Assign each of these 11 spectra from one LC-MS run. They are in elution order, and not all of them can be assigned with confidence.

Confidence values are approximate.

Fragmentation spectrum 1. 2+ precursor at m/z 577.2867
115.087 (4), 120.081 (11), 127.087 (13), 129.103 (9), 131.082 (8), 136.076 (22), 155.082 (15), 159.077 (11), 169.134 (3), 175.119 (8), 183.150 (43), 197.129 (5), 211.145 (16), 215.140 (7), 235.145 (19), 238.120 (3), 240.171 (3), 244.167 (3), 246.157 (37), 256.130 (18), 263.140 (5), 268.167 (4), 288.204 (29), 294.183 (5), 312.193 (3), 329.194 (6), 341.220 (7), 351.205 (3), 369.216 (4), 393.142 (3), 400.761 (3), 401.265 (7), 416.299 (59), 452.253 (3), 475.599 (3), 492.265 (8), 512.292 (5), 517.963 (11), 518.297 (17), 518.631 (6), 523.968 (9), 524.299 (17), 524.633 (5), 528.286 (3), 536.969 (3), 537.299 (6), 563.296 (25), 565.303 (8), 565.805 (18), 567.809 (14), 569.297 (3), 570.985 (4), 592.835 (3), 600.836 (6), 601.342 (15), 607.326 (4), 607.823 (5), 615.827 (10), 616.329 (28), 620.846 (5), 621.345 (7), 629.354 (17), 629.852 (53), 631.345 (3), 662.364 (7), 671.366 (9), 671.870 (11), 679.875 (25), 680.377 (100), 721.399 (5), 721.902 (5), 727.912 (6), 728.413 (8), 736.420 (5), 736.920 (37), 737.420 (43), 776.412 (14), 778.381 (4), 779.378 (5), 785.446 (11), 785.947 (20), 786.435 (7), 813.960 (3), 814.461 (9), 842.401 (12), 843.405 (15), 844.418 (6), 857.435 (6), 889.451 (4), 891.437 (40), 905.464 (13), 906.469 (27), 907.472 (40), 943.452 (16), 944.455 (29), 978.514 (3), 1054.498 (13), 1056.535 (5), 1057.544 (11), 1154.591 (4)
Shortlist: {"VYDNVAYGPR": "very likely"}
Matched intensity: 13%
Observed mass: 1152.559 Da
Peak annotations: 136.08 [immonium Y]; 175.12 [y1]; 235.15 [a2]; 263.14 [b2]; 329.19 [y3]; 492.27 [y4]; 563.30 [y5]; 662.36 [y6]; 776.41 [y7]; 891.44 [y8]; 1054.50 [y9]

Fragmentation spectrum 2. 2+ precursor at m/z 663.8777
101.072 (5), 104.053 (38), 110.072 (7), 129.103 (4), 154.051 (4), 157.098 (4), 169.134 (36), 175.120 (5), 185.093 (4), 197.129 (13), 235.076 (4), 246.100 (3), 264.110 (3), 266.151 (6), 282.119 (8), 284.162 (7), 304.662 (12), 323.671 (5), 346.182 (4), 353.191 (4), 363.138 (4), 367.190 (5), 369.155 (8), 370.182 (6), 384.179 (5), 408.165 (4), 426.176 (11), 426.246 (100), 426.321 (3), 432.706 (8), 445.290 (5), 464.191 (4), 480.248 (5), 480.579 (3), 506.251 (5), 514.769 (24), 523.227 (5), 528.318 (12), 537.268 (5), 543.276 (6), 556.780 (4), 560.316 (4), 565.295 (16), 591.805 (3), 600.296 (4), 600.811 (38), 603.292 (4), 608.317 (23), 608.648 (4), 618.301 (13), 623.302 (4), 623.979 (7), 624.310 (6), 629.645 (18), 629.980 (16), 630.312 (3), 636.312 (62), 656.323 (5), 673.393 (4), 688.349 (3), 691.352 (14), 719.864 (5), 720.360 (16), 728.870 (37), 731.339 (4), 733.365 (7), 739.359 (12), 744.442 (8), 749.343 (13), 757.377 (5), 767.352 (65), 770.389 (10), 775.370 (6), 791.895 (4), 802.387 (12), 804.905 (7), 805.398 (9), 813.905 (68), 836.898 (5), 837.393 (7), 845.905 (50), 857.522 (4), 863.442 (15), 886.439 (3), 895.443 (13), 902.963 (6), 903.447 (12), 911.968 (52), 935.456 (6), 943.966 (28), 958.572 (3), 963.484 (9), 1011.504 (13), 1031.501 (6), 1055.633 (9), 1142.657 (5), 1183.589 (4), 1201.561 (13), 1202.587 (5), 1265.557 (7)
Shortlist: {"SPSPTLAIDARAK": "likely"}
Observed mass: 1325.741 Da
Peak annotations: 129.10 [y1-H2O]; 157.10 [a2]; 185.09 [b2]; 445.29 [y4]; 528.32 [y10++]; 560.32 [y5]; 565.30 [b6-H2O]; 744.44 [y7]; 857.52 [y8]; 958.57 [y9]; 1055.63 [y10]; 1142.66 [y11]

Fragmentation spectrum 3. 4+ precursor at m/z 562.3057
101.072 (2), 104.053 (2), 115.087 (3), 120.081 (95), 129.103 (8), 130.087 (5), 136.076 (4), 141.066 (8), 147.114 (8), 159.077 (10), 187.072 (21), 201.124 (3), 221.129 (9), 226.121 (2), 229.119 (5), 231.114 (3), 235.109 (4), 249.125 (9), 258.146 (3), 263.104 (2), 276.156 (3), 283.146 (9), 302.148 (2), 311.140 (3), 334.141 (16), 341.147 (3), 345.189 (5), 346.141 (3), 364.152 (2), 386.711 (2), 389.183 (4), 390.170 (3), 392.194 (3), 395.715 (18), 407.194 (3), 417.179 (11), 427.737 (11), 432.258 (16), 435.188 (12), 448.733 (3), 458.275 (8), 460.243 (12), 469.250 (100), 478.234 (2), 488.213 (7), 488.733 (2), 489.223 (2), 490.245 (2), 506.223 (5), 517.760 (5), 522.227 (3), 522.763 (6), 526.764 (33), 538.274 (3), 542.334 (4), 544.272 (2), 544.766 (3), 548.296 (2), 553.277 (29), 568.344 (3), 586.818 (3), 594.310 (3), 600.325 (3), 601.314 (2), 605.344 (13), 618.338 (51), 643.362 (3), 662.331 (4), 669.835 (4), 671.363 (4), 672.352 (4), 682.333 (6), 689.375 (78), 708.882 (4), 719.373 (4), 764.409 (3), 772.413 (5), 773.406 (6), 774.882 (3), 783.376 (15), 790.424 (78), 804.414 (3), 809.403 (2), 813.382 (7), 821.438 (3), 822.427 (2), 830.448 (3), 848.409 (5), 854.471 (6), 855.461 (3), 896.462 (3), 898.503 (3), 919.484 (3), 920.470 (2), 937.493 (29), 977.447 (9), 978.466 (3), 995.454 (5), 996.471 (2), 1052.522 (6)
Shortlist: {"RSTIFPQMIGHTLAVHD[Dehydrated]GRK": "long shot", "RSTIFPQMIGHTIAVHD[Dehydrated]GRK": "long shot"}
I/L variants: identical fragment masses.
Observed mass: 2245.194 Da
Peak annotations (first sequence): 101.07 [immonium Q]; 104.05 [immonium M]; 120.08 [immonium F]; 129.10 [y1-H2O]; 130.09 [y1-NH3]; 147.11 [y1]; 221.13 [b4-NH3++]; 345.19 [b3]; 458.28 [b4]; 586.82 [y11++]; 594.31 [y5]; 605.34 [b5]; 643.36 [y12++]; 708.88 [y13++]; 764.41 [y7]; 821.44 [y15++]; 830.45 [b7]

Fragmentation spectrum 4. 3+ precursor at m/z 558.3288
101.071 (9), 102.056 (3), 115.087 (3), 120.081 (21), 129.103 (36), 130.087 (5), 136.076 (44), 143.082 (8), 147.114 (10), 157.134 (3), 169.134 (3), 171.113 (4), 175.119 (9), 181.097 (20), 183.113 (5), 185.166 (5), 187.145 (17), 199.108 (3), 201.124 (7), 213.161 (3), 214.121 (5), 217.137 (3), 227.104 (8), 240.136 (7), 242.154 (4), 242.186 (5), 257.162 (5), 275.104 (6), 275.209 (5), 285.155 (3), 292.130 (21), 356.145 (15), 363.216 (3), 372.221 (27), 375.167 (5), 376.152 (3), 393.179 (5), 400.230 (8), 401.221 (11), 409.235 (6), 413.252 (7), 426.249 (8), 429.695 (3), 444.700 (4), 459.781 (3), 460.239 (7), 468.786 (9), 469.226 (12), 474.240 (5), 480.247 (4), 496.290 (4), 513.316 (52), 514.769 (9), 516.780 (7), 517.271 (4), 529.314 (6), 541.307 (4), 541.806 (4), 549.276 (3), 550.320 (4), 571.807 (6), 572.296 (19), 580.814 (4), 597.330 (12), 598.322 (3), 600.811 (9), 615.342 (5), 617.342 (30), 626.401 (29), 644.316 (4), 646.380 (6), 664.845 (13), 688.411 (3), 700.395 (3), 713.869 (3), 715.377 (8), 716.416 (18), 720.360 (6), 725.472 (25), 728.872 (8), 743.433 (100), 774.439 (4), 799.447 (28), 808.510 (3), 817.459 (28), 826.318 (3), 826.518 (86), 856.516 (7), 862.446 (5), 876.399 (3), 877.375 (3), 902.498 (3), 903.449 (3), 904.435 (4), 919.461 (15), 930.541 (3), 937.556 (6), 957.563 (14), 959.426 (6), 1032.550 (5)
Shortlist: no reliable match
Observed mass: 1671.965 Da

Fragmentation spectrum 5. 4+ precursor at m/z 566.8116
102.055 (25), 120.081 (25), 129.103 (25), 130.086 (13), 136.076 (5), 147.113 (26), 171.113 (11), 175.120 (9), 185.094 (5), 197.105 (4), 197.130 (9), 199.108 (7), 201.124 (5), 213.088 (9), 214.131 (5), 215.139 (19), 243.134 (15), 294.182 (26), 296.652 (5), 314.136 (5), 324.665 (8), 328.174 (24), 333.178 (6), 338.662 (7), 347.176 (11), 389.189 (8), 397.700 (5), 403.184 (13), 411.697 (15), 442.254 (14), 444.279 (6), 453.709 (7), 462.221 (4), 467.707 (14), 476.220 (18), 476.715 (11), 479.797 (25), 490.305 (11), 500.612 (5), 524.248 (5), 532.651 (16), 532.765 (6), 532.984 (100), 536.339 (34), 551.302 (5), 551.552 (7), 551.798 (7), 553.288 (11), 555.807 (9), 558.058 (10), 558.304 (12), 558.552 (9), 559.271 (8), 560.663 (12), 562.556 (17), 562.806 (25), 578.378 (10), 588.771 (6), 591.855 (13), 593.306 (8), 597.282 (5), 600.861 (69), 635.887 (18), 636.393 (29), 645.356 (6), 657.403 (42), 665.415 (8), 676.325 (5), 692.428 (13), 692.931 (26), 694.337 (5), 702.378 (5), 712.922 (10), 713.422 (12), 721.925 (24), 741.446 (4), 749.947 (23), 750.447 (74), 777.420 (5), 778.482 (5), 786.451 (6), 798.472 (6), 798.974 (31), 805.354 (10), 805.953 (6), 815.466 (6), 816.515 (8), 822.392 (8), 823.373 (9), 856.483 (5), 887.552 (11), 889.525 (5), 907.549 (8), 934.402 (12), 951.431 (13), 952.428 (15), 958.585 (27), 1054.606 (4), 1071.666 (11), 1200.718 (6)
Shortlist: {"GRNPQT[Dehydrated]GEEIEIAAARVPVFK": "toss-up", "GRNPQTGE[Dehydrated]EIEIAAARVPVFK": "long shot"}
Too few site-determining ions to place the modification firmly.
Observed mass: 2263.217 Da
Peak annotations (first sequence): 102.06 [immonium E]; 120.08 [immonium F]; 129.10 [y1-H2O]; 130.09 [y1-NH3]; 147.11 [y1]; 197.11 [b2-NH3]; 197.13 [y3++]; 214.13 [b2]; 215.14 [internal EI-CO]; 243.13 [internal EI]; 294.18 [y2]; 328.17 [b3]; 338.66 [b7-NH3++]; 347.18 [b7++]; 403.18 [b8-NH3++]; 411.70 [b8++]; 444.28 [y8++]; 467.71 [b9-NH3++]; 476.22 [b9++]; 479.80 [y9++]; 490.31 [y4]; 524.25 [b10-NH3++]; 532.77 [b10++]; 536.34 [y10++]; 553.29 [b5]; 562.56 [prec-NH3++++]; 562.81 [prec-NH3++++ iso1]; 588.77 [b11-NH3++]; 591.86 [y11-H2O++]; 597.28 [b11++]; 600.86 [y11++]; 657.40 [y12++]; 676.33 [b7-NH3]; 712.92 [y13-H2O++]; 713.42 [y13-H2O++ iso1]; 721.93 [y13++]; 786.45 [y14++]; 805.35 [b8-NH3]; 805.95 [y15-H2O++]; 816.52 [y7]; 822.39 [b8]; 856.48 [y16++]; 887.55 [y8]; 934.40 [b9-NH3]; 951.43 [b9]; 952.43 [b9 iso1]; 958.59 [y9]; 1071.67 [y10]; 1200.72 [y11]

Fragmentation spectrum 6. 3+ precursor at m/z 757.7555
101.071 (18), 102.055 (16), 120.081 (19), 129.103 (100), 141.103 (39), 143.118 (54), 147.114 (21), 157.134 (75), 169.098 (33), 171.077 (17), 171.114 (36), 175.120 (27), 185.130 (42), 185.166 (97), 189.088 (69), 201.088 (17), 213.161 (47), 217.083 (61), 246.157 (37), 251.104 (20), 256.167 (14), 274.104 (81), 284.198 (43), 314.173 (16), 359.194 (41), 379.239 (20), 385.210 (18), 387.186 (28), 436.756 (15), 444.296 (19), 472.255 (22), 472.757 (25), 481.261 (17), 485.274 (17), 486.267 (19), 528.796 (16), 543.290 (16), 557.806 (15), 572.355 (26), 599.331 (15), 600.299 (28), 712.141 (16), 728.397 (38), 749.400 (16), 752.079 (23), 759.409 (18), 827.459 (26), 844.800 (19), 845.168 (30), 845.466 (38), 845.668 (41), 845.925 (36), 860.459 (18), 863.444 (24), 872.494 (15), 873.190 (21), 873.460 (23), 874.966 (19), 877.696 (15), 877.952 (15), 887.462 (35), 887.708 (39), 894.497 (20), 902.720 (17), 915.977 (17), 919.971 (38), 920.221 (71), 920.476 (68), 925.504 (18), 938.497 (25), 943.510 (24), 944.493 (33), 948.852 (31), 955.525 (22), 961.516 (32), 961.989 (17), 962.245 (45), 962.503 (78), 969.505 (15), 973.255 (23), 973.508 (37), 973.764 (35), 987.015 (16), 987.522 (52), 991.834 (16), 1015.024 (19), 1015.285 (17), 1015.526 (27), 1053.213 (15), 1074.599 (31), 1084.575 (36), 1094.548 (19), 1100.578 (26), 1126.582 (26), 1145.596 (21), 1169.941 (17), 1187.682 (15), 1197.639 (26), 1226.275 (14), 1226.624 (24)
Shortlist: {"LARYEVQTLLEQVKDLD[Dehydrated]GAK": "likely", "LARYEVQTLLEQVKD[Dehydrated]LDGAK": "long shot"}
Too few site-determining ions to place the modification firmly.
Observed mass: 2270.245 Da
Peak annotations (first sequence): 101.07 [immonium Q]; 102.06 [immonium E]; 129.10 [y1-H2O]; 147.11 [y1]; 157.13 [a2]; 185.13 [b2]; 472.26 [b8-H2O++]; 472.76 [b8-H2O++ iso1]; 481.26 [b8++]; 485.27 [y5]; 528.80 [b9-H2O++]; 599.33 [y11++]; 600.30 [y6]; 728.40 [y7]; 752.08 [prec-NH3+++]; 827.46 [y8]; 860.46 [b7]; 938.50 [y9-NH3]; 943.51 [b8-H2O]; 944.49 [b8-NH3]; 955.53 [y9]; 961.52 [b8]; 1074.60 [b9]; 1084.58 [y10]; 1187.68 [b10]

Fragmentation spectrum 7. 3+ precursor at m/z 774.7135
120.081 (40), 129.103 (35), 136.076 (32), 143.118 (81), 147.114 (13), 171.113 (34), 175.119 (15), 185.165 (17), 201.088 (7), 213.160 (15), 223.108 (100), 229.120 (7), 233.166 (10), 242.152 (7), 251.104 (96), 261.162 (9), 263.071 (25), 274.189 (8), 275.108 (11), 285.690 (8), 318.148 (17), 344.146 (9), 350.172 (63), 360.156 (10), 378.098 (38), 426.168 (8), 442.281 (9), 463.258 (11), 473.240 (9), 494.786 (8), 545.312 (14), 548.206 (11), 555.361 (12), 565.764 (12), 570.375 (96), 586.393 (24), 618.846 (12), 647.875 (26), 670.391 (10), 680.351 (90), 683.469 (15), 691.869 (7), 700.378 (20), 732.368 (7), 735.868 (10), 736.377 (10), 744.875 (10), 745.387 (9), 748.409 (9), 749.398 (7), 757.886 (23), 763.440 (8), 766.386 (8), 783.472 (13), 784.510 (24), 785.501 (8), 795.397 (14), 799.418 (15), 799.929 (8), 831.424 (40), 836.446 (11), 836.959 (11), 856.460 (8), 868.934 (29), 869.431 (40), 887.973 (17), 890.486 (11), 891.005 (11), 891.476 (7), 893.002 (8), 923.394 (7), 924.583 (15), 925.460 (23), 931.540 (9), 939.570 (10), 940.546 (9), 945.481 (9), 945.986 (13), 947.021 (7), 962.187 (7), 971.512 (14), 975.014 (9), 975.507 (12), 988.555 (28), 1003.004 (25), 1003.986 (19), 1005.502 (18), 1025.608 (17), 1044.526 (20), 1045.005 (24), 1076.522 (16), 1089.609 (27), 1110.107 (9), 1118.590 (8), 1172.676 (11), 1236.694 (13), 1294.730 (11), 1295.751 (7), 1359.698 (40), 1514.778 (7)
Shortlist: {"AVMDELFDYFTGM[Oxidation]TLPAKVR at M+2": "very likely"}
Matched intensity: 31%
Observed mass: 2321.119 Da (M+2 peak)
Peak annotations: 120.08 [immonium F]; 136.08 [immonium Y]; 143.12 [a2]; 171.11 [b2]; 175.12 [y1]; 274.19 [y2]; 285.69 [y5++]; 426.17 [internal FDY]; 494.79 [y9++]; 545.31 [y10++]; 570.38 [y5]; 618.85 [y11++]; 683.47 [y6]; 691.87 [y12-NH3++]; 700.38 [y12++]; 757.89 [y13++]; 784.51 [y7]; 831.42 [y14++]; 887.97 [y15++]; 931.54 [y8]; 988.56 [y9]; 1025.61 [y10-CH4SO]; 1089.61 [y10]; 1236.69 [y11]; 1514.78 [y13]

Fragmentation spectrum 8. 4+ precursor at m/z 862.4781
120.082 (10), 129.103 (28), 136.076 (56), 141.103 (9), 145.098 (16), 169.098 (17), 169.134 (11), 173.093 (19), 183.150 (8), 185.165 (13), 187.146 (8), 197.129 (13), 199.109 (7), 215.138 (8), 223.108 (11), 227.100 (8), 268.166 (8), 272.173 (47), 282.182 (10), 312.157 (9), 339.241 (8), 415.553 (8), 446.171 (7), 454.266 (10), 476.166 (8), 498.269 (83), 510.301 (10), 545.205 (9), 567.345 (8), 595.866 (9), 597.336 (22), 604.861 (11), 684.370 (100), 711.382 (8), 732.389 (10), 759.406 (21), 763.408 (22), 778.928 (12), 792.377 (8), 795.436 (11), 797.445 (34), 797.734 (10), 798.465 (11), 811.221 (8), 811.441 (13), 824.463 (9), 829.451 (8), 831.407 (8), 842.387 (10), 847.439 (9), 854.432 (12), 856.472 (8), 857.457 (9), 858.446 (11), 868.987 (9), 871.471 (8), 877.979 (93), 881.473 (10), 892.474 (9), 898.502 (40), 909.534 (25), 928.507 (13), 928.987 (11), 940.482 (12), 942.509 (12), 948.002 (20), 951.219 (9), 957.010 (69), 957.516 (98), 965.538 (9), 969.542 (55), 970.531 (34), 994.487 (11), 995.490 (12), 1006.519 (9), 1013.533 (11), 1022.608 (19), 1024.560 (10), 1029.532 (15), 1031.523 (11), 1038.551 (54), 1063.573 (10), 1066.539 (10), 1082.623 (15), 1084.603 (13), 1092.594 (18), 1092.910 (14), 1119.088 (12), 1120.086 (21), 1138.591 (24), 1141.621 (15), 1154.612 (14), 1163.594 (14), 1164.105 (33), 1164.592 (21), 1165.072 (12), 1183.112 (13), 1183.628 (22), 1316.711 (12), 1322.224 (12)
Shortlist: unidentified
Observed mass: 3445.883 Da

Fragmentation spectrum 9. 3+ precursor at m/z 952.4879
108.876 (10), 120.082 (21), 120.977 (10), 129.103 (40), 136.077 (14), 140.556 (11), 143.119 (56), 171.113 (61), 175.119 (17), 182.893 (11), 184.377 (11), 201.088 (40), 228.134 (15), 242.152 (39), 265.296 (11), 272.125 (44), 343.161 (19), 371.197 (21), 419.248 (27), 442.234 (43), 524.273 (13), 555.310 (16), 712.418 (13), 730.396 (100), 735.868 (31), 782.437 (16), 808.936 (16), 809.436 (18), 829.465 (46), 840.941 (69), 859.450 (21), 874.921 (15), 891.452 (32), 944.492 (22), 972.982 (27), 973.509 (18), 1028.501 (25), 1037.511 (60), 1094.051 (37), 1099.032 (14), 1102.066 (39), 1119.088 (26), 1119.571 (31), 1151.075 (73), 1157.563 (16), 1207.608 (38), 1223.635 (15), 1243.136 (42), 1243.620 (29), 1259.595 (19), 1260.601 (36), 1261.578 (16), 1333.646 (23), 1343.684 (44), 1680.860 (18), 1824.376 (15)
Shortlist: {"AVAEALNLEYTPLHE[Methyl]VM[Oxidation]DVPVDLMR": "likely", "AVAEALNLEYTPLHEVM[Oxidation]D[Methyl]VPVDLMR": "long shot"}
Too few site-determining ions to place the modification firmly.
Observed mass: 2854.442 Da
Peak annotations (first sequence): 136.08 [immonium Y]; 143.12 [a2]; 171.11 [b2]; 175.12 [y1]; 201.09 [internal AE]; 228.13 [internal LN]; 242.15 [b3]; 272.13 [internal AEA]; 371.20 [b4]; 419.25 [y3]; 442.23 [b5]; 555.31 [b6]; 730.40 [y6]; 735.87 [y12++]; 782.44 [b8]; 808.94 [y14-CH4SO++]; 809.44 [y14-CH4SO++ iso1]; 829.47 [y7]; 840.94 [y14++]; 859.45 [y15-CH4SO++]; 891.45 [y15++]; 944.49 [y8]; 972.98 [y16++]; 1028.50 [y17-H2O++]; 1037.51 [y17++]; 1094.05 [y18++]; 1151.08 [y19++]; 1207.61 [y20++]; 1243.14 [y21++]; 1333.65 [y11]; 1680.86 [y14]

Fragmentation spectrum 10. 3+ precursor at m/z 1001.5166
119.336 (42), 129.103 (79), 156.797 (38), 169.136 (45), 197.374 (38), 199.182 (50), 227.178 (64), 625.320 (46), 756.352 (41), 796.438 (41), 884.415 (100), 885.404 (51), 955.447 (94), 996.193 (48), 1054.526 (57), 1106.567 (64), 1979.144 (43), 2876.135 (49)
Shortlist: {"IIVAYDMKGN[Deamidated]PVTTSDLEVAGAMTAFMR": "likely", "IIVAYDMKGNPVTTSDLEVAGAMTAFMR at M+1": "long shot"}
The 1 Da shift has two readings: isotope or deamidation.
Observed mass: 3001.528 Da
Peak annotations (first sequence): 199.18 [a2]; 227.18 [b2]; 625.32 [y5]; 756.35 [y6]; 884.42 [y8]; 955.45 [y9]; 1054.53 [y10]; 1106.57 [b10]

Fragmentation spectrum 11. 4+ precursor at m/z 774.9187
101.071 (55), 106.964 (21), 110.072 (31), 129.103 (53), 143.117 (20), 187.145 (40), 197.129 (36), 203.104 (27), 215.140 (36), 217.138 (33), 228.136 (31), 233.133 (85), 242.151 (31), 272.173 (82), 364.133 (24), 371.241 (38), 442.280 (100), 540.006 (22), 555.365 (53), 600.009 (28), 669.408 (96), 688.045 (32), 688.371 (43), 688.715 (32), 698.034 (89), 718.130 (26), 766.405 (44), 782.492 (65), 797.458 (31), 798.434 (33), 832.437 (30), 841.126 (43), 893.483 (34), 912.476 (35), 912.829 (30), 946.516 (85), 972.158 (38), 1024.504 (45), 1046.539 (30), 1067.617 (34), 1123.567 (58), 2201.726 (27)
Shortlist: {"TLAQAQALDDTLQTM[Oxidation]GIQLDAVINIAVPR at M+1": "very likely"}
Matched intensity: 38%
Observed mass: 3095.646 Da (M+1 peak)
Peak annotations: 101.07 [immonium Q]; 187.15 [a2]; 197.13 [b2-H2O]; 215.14 [b2]; 272.17 [y2]; 371.24 [y3]; 442.28 [y4]; 555.37 [y5]; 669.41 [y6]; 782.49 [y7]; 797.46 [b8]; 912.48 [b9]; 1067.62 [y10]

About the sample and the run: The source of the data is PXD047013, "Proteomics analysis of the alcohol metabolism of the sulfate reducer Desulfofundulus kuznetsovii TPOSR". The sample analysed here came from Desulfofundulus sp. TPOSR. Conditions of this sample: strain: TPOSR (DSM 110707); genome: GCF_011393055.1; material: cells; treatment: lactate (20 mM) as electron donor; time: mid-exponential phase. enzyme=trypsin. Instrument: Orbitrap Exploris 480; fragmentation: HCD.